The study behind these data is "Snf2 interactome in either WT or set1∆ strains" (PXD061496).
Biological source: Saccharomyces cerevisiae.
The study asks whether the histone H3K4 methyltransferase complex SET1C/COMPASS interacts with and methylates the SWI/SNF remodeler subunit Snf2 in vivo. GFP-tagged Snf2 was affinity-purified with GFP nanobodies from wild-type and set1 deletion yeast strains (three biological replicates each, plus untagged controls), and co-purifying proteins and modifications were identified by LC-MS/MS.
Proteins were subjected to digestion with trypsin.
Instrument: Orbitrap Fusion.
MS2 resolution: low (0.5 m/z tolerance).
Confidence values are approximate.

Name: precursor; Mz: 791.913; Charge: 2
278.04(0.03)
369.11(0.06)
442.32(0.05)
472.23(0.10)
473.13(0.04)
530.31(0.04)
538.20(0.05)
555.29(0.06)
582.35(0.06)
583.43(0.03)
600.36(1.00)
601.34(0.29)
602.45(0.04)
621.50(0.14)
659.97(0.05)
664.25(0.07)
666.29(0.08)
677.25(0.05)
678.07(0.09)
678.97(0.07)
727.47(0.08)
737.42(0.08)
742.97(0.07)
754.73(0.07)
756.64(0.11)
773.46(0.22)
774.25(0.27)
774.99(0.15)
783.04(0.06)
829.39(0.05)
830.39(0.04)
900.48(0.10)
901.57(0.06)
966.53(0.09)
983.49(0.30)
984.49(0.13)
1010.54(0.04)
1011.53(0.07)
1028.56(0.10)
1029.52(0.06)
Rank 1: LLDNVQANDPAREK 90%
Formula: C66H111N21O24; Theoretical neutral mass: 1581.8111 Da; Explained intensity: 63%; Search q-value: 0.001; Neutral mass: 1581.811 Da
Matched peaks:
278.04(0.03) "unknown"
369.11(0.06) "unknown"
442.32(0.05) "unknown"
472.23(0.10) "unknown"
473.13(0.04) "unknown"
530.31(0.04) "unknown"
538.20(0.05) "b5-NH3"
555.29(0.06) "b5"
582.35(0.06) "y5-H2O"
583.43(0.03) "unknown"
600.36(1.00) "y5"
601.34(0.29) "y5 M+1"
602.45(0.04) "unknown"
621.50(0.14) "y11 2+"
659.97(0.05) "unknown"
664.25(0.07) "unknown"
666.29(0.08) "b6-NH3"
677.25(0.05) "unknown"
678.07(0.09) "unknown"
678.97(0.07) "unknown"
727.47(0.08) "unknown"
737.42(0.08) "b7-NH3"
742.97(0.07) "unknown"
754.73(0.07) "unknown"
756.64(0.11) "unknown"
773.46(0.22) "unknown"
774.25(0.27) "unknown"
774.99(0.15) "unknown"
783.04(0.06) "precursor-H2O 2+"
829.39(0.05) "y7"
830.39(0.04) "y7 M+1"
900.48(0.10) "y8"
901.57(0.06) "y8 M+1"
966.53(0.09) "b9-NH3"
983.49(0.30) "b9"
984.49(0.13) "b9 M+1"
1010.54(0.04) "y9-H2O"
1011.53(0.07) "y9-NH3"
1028.56(0.10) "y9"
1029.52(0.06) "y9 M+1"